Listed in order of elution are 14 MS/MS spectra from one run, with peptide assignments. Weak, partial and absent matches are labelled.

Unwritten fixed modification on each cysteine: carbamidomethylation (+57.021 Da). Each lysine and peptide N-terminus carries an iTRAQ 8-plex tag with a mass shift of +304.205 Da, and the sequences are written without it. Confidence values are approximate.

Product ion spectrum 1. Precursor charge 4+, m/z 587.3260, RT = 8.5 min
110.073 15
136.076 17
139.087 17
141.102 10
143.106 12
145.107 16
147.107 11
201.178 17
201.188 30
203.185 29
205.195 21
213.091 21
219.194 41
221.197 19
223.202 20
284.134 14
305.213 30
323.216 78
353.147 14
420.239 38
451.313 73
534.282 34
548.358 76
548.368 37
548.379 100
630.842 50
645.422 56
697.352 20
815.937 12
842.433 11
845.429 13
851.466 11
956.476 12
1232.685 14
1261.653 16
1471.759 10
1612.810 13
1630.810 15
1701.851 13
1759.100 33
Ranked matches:
* N(+0.98)NYMKPDASAPPK, 98%
Precursor error: -2.9 ppm
Fragment matches:
- Imm-Y, 136.076
- intact tag, 305.213
- y3 2+, 323.216
- b1, 420.239
- y1, 451.313
- b2, 534.282
- y2, 548.368
- b5 2+, 630.842
- y3, 645.422
- b3, 697.352
- b9 2+, 815.937
- b10-H2O 2+, 842.433
- b9-H2O, 1612.810
- b9, 1630.810
- b10, 1701.851

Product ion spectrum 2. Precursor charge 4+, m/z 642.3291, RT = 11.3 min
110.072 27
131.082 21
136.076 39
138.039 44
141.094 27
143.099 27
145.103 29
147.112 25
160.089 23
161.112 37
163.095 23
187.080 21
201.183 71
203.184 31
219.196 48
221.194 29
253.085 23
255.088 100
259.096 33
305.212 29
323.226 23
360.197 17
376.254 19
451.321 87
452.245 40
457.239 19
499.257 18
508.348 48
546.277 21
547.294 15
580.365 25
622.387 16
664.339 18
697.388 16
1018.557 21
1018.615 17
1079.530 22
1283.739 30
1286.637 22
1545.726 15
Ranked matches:
* M(+15.99)VGESADSVTATVGSGSSGNK picked at isotope +1, 50%
Fragment matches:
- intact tag, 305.212
- y1, 451.321
- b1, 452.245
- y8 2+, 499.257
- y3, 622.387

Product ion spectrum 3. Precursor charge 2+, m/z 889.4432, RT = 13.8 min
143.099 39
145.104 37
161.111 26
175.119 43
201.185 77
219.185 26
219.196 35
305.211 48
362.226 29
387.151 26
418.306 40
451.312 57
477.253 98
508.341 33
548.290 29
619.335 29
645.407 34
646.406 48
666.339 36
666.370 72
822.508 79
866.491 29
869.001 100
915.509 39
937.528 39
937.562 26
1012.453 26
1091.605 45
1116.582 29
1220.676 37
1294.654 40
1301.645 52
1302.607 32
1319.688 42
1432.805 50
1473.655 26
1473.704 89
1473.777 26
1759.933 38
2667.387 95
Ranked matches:
* GN(+0.98)AAFSSGDYSAAVR, 85%
Precursor error: +7.5 ppm
Fragment matches:
- y1, 175.119
- b1, 362.226
- b2, 477.253
- b3, 548.290
- b4, 619.335
- y6, 666.339
- y10, 1012.453

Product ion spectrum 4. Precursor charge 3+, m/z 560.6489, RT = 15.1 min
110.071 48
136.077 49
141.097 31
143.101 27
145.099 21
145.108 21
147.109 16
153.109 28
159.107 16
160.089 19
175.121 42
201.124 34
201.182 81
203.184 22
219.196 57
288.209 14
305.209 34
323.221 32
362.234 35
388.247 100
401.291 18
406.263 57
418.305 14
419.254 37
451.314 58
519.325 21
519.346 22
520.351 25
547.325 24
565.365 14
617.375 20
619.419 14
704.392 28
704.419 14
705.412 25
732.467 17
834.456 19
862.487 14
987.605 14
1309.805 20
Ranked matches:
* TIVNNESSEIIR picked at isotope +1, 95%
Fragment matches:
- y1, 175.121
- y2, 288.209
- y3, 401.291
- b1, 406.263
- b2, 519.346
- b2 isotope, 520.351
- y5, 617.375
- y6, 704.392
- b4, 732.467

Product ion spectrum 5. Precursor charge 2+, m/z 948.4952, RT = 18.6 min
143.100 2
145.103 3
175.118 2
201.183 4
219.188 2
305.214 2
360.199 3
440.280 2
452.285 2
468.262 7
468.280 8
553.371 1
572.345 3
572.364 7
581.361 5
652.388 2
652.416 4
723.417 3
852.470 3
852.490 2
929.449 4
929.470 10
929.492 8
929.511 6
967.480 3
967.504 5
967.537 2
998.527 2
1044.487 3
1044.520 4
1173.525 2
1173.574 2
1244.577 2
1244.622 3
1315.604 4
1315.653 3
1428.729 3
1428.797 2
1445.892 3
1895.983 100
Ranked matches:
* YLAAEN(+0.98)GGGADLVANR, 99%
Precursor error: +3.5 ppm
Fragment matches:
- y1, 175.118
- y3, 360.199
- a1, 440.280
- b1, 468.280
- a2, 553.371
- y5, 572.345
- b2, 581.361
- b3, 652.388
- b4, 723.417
- b5, 852.470
- y10, 929.470
- b6, 967.504
- y11, 1044.520
- y12, 1173.525
- y13, 1244.577
- y14, 1315.604
- y15, 1428.729

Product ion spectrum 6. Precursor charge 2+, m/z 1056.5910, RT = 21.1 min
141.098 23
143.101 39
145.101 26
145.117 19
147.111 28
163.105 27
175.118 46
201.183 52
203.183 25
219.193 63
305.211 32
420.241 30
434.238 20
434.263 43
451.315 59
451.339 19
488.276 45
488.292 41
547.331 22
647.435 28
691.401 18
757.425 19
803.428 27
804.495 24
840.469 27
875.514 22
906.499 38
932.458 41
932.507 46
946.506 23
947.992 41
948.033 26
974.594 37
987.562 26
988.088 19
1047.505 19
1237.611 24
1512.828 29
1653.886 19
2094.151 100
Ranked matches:
* EILMDESNVQPVK picked at isotope +2, 35%
Fragment matches:
- intact tag, 305.211
- b1, 434.263
- y1, 451.315
- b2, 547.331
- y3, 647.435
- b5, 906.499

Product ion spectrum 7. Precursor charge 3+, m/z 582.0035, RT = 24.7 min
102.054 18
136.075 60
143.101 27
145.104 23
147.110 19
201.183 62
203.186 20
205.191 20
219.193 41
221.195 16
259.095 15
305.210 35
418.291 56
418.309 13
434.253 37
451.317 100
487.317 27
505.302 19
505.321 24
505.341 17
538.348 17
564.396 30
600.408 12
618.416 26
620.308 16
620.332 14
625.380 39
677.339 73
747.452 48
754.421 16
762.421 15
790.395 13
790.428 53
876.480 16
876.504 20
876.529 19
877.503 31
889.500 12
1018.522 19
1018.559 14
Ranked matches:
* ISLEEIESSK picked at isotope +1, 99%
Fragment matches:
- Imm-E, 102.054
- intact tag, 305.210
- b1, 418.291
- y5 2+, 434.253
- y1, 451.317
- b2-H2O, 487.317
- b2, 505.321
- y2, 538.348
- b3-H2O, 600.408
- b3, 618.416
- y3, 625.380
- b4, 747.452
- y4, 754.421
- b5, 876.504
- b5 isotope, 877.503

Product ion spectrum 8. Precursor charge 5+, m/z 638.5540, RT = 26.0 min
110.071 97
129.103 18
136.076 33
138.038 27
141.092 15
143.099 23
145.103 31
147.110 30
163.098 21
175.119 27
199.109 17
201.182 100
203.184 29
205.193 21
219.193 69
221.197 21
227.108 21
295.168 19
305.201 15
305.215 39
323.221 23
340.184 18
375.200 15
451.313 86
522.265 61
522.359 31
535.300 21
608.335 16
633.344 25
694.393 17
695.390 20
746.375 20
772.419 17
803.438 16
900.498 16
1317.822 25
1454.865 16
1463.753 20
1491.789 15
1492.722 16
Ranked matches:
* TECVRPFAPELEHICGRPLGLK picked at isotope +1, 60%
Fragment matches:
- Imm-H, 110.071
- intact tag, 305.215
- internal PEL, 340.184
- y1, 451.313
- b2, 535.300
- b8 2+, 633.344
- b10 2+, 746.375
- y9, 1317.822
- y10, 1454.865

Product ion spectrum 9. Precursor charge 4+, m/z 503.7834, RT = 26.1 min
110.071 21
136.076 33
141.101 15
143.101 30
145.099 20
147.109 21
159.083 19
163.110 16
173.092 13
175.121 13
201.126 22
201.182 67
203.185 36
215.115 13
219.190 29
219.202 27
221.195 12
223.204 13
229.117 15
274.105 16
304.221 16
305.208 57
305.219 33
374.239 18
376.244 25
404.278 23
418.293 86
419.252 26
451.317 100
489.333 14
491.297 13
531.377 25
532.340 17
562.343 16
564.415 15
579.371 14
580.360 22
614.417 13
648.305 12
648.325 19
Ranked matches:
* LITAEDLDDAAQK picked at isotope +1, 30%
* LITAEDLDDAAQ(+0.98)K, 20%
Fragment matches, assuming the first:
- b1, 418.293
- y1, 451.317
- b2, 531.377
- y2-NH3, 562.343
- y2, 579.371
- b3-H2O, 614.417

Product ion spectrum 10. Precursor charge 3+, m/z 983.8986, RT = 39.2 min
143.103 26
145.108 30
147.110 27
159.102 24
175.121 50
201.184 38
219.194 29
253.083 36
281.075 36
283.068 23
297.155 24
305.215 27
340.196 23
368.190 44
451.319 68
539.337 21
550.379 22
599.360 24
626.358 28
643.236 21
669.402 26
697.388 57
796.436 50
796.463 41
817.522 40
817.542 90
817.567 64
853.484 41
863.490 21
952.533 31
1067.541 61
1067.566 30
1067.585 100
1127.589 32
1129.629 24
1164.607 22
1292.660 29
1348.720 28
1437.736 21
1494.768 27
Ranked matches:
* SFSAVGVDPAIM(+15.99)GVGPAAAIPVAVK picked at isotope +1, 90%
Fragment matches:
- internal GPAA, 297.155
- y1, 451.319
- y2, 550.379
- b4, 697.388
- b5, 796.463
- y5, 817.542
- b6, 853.484
- b7, 952.533
- b8, 1067.566
- b9, 1164.607
- b11, 1348.720

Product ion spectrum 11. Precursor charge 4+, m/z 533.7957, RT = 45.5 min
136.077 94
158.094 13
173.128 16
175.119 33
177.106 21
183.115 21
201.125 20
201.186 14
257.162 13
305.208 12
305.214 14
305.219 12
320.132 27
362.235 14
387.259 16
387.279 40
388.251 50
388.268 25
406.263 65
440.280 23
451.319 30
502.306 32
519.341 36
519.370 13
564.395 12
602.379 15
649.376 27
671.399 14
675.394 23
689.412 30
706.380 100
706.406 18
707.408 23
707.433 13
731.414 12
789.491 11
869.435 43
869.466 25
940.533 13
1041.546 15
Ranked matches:
* TLTSLN(+0.98)GVTAYGFDLVR, 85%
Precursor error: +3.2 ppm
Fragment matches:
- Imm-Y, 136.077
- y1-NH3, 158.094
- internal SL-CO, 173.128
- y1, 175.119
- internal SL-H2O, 183.115
- internal SL, 201.125
- y2-NH3, 257.162
- intact tag, 305.214
- y3, 387.279
- b1, 406.263
- y4, 502.306
- b2, 519.341
- b3-H2O, 602.379
- y5, 649.376
- b4-H2O, 689.412
- y6, 706.380
- b4, 707.433
- y7, 869.466
- y9, 1041.546

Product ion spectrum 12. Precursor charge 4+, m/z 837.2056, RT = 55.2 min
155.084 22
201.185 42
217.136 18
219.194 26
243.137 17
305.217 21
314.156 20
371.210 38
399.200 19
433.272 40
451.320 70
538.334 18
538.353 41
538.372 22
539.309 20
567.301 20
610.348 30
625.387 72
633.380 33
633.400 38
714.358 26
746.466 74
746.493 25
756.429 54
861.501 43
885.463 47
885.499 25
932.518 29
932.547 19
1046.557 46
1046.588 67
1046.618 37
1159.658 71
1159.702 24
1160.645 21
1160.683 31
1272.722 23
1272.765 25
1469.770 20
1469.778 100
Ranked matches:
* QSLIN(+0.98)AGGIIEQSFLPGPFSVEMSSK, 99%
Precursor error: +4.3 ppm
Fragment matches:
- internal IE, 243.137
- b1, 433.272
- y1, 451.320
- y2, 538.353
- y3, 625.387
- b3, 633.380
- b4, 746.466
- y4, 756.429
- b5, 861.501
- y5, 885.463
- b6, 932.547
- b8, 1046.588
- b9, 1159.658
- b10, 1272.765
- y11, 1469.770

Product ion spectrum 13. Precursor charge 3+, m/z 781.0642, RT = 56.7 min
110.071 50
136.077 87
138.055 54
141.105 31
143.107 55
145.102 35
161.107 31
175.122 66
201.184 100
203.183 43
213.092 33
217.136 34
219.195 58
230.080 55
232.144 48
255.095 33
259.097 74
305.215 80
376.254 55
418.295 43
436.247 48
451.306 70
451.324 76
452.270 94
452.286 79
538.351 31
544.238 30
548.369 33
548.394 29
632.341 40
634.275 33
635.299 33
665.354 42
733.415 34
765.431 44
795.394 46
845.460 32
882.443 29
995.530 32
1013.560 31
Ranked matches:
* FPFSETVEAFSYLETNR, 80%
Fragment matches:
- Imm-Y, 136.077
- y1, 175.122
- intact tag, 305.215
- b1, 452.286
- y5, 632.341
- b4-H2O, 765.431
- y6, 795.394
- y7, 882.443
- b6-H2O, 995.530

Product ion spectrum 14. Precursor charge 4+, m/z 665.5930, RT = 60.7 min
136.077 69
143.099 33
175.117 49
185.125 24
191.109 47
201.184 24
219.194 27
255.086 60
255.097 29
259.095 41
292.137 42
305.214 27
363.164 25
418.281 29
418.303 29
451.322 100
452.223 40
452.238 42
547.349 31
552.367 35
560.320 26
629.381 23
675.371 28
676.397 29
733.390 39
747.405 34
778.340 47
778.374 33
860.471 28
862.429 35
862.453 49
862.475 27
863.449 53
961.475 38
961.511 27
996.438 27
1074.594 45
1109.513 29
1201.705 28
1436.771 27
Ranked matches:
* LEEGEVLYQALLSMNPDNYR picked at isotope +1, 98%
Fragment matches:
- Imm-Y, 136.077
- y1, 175.117
- intact tag, 305.214
- b1, 418.303
- y3, 452.223
- b2, 547.349
- b4, 733.390
- y6, 778.340
- b5, 862.453
- b5 isotope, 863.449
- b6, 961.511
- y8, 996.438
- b7, 1074.594
- y9, 1109.513
- b10, 1436.771

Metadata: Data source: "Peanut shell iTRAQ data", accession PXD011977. Biological source: Arachis hypogaea. Sample conditions: run type: fraction series; material: shell; extract: high-pH reversed-phase peptide fraction; itraq channels: mixed treatment conditions. Peptides were generated by digestion with trypsin. The instrument was TripleTOF 5600.